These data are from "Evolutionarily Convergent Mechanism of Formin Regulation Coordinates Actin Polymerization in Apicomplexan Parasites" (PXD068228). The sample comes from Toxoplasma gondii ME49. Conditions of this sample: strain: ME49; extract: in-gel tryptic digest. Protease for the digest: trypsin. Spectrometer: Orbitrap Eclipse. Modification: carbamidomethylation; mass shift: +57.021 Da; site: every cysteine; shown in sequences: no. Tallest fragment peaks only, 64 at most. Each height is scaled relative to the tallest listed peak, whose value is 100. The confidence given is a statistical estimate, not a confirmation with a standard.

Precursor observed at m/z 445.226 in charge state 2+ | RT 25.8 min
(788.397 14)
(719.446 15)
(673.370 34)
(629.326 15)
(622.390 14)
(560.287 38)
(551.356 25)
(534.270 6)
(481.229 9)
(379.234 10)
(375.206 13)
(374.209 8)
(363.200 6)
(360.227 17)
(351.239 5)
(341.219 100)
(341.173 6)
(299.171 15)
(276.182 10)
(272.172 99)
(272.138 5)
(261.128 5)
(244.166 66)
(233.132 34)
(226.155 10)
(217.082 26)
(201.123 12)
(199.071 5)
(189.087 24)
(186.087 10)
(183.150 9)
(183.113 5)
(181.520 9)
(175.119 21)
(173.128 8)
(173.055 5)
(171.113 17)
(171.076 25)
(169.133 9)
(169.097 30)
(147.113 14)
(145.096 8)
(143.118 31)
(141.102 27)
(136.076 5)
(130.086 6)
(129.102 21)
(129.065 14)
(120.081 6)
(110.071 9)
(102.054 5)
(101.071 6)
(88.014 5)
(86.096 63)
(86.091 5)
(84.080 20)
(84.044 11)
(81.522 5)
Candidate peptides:
1. TDLGQMPK: high
Explained intensity: 37%
Backbone bonds with an ion: 6 of 7
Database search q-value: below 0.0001
Protein's organism: Toxoplasma gondii
Precursor neutral mass: 888.437 Da
Residues whose order the peaks leave open: G4-Q5
Fragment ions: 147.113 y1 +K, 244.166 y2 +P, 375.206 y3 +M, 560.287 y5 +GQ, 673.370 y6 +L, 788.397 y7 +D, 217.082 b2 +TD, 129.102 y1-H2O, 130.086 y1-NH3, 226.155 y2-H2O, 199.071 b2-H2O, 189.087 a2, 299.171 internal-LGQ, 84.044 immonium Q-NH3, 84.080 immonium K-NH3, 86.096 immonium L/I, 101.071 immonium Q
Further peaks fit a co-eluting peptide: VAPAPIPPK, charge 2, m/z 445.28; its peaks: 171.113 b2, 341.219 y3, 551.356 y5, 622.390 y6, 719.446 y7